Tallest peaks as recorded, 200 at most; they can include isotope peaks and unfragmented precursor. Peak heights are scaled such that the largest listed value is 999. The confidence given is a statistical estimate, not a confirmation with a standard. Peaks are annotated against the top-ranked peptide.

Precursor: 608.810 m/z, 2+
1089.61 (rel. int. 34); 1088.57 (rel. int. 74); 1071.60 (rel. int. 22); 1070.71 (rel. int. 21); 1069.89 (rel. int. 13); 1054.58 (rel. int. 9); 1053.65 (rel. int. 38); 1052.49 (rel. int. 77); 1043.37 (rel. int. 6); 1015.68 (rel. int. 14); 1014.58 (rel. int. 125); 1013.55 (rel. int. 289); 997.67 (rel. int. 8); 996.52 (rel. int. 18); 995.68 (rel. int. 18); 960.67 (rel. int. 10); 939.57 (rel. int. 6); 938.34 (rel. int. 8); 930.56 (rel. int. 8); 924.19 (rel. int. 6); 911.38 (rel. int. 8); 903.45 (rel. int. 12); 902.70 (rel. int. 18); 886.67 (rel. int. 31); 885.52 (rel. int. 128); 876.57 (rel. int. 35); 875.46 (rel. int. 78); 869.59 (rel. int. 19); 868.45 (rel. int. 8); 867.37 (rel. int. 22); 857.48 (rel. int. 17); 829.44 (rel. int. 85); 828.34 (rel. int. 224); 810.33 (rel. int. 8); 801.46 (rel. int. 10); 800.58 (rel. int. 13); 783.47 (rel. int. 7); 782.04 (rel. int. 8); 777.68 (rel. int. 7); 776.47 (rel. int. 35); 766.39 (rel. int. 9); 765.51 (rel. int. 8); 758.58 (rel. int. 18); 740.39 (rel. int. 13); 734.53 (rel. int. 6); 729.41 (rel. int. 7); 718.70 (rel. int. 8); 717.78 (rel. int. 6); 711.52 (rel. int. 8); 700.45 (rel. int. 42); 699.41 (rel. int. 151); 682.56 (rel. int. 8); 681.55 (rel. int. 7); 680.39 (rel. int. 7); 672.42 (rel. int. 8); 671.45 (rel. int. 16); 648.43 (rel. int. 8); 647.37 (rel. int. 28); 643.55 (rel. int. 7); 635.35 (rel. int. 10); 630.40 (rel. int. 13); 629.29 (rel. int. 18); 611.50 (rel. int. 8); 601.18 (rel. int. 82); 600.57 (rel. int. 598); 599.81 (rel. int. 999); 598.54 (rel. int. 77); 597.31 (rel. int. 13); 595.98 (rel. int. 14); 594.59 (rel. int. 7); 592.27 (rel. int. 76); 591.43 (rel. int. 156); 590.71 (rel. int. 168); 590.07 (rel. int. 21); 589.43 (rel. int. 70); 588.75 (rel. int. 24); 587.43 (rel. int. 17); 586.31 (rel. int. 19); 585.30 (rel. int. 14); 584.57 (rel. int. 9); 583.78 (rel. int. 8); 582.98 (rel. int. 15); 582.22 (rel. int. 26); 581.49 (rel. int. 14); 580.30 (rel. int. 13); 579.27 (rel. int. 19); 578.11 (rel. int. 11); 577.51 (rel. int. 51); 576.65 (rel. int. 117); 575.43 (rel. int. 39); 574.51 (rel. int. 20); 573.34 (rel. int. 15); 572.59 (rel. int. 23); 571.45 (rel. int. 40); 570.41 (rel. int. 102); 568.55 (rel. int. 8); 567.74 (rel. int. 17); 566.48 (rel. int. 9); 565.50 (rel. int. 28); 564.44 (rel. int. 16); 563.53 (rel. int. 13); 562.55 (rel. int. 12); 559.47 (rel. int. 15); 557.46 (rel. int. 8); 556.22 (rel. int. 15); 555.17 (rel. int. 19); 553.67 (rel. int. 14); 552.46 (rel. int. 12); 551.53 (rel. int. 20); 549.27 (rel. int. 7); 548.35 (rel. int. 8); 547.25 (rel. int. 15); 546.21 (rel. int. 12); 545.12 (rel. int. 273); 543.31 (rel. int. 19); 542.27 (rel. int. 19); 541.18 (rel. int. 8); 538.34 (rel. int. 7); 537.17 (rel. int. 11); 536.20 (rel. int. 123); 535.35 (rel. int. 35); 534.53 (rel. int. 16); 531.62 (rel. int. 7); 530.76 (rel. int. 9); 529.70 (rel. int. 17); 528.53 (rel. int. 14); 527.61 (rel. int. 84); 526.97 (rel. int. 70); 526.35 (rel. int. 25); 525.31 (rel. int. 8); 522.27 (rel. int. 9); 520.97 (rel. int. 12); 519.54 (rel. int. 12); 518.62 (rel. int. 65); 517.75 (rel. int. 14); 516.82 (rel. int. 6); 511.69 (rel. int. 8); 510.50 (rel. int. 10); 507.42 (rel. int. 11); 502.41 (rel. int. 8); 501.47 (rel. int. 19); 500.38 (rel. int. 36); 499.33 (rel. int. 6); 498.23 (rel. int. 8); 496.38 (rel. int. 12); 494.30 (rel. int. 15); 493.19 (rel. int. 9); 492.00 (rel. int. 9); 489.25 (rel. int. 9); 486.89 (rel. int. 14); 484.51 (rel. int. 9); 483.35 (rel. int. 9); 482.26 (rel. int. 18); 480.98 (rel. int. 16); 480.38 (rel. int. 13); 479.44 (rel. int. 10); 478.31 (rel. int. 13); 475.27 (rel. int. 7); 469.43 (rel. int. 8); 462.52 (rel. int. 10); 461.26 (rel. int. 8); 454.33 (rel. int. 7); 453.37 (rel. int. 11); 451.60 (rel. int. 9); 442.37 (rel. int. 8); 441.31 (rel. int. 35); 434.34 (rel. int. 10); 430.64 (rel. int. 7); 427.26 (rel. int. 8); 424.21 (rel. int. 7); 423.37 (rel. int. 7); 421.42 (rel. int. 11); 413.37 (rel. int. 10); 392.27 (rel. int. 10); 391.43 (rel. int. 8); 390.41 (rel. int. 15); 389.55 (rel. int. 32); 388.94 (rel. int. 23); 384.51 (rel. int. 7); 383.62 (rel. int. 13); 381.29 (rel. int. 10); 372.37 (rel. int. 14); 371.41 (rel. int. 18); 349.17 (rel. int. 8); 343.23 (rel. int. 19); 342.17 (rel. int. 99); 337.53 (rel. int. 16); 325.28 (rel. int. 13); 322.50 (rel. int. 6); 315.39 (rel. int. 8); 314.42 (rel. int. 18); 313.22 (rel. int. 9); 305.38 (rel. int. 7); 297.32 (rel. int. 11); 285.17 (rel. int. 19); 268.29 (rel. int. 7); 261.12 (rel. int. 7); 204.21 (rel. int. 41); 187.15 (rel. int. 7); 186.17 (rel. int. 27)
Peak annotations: 204.21 (y2), 647.37 (y6), 776.47 (y7), 388.94 (y7++), 875.46 (y8), 342.17 (b2), 441.31 (b3), 570.41 (b4), 699.41 (b5), 828.34 (b6), 885.52 (b7), 1013.55 (b8), 1070.71 (b9), 536.20 (b9++), 186.17 (y2-H2O), 500.38 (y5-H2O), 867.37 (b7-H2O), 1052.49 (b9-H2O), 599.81 (precursor-H2O++), 442.37 (b3 isotope), 571.45 (b4 isotope), 648.43 (y6 isotope), 700.45 (b5 isotope), 829.44 (b6 isotope), 868.45 (b7-H2O isotope), 876.57 (y8 isotope), 886.67 (b7 isotope), 1014.58 (b8 isotope)
Peptide: (+57.02)-FHVEEEGKGK, low; or FH(+57.02)VEEEGKGK, very low
Precursor neutral mass: 1215.605 Da

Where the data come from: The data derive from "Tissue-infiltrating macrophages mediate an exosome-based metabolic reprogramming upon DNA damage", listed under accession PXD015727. Taxonomy: Mus musculus. Recorded for this sample: run type: fraction series; material: bone marrow-derived macrophage conditioned medium; medium: serum-free medium; time: 24 hours culture; extract: SDS-PAGE gel slices, in-gel trypsin digest. Digestion of the proteins employed trypsin. MS instrument: LTQ Orbitrap. Fragments were measured at unit resolution, so match them within 0.5 m/z.